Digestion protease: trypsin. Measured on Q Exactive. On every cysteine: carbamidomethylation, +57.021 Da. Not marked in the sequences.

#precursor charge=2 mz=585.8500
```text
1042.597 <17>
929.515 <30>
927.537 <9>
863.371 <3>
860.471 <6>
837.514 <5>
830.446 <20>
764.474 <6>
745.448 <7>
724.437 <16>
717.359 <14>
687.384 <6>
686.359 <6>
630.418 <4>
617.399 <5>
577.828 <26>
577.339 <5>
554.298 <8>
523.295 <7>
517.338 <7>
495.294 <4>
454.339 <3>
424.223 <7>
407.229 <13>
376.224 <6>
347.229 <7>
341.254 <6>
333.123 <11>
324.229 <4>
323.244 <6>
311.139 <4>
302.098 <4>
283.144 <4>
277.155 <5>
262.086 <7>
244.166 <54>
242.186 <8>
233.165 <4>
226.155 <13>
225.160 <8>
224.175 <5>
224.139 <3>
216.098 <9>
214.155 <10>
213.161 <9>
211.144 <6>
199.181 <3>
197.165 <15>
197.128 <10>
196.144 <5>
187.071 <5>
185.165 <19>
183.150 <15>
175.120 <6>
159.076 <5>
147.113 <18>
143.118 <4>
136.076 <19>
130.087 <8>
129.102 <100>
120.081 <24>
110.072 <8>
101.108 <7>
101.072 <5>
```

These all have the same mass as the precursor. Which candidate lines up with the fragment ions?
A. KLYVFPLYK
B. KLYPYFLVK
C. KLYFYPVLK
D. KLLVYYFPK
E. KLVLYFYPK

Answer: E

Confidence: 99%
Annotated peaks:
  101.108 a1
  120.081 F immonium
  129.102 y1-18
  130.087 y1-17
  136.076 Y immonium
  147.113 y1
  185.165 int LV-28
  213.161 int LV
  224.175 b2-18
  225.160 b2-17
  226.155 y2-18
  242.186 b2
  244.166 y2
  277.155 int LY
  283.144 int YF-28
  311.139 int YF
  323.244 b3-18
  324.229 b3-17
  341.254 b3
  376.224 int VLY
  407.229 y3
  424.223 int LYF
  454.339 b4
  523.295 int VLYF
  554.298 y4
  577.339 precursor-17^2+
  617.399 b5
  717.359 y5
  764.474 b6
  830.446 y6
  927.537 b7
  929.515 y7
  1042.597 y8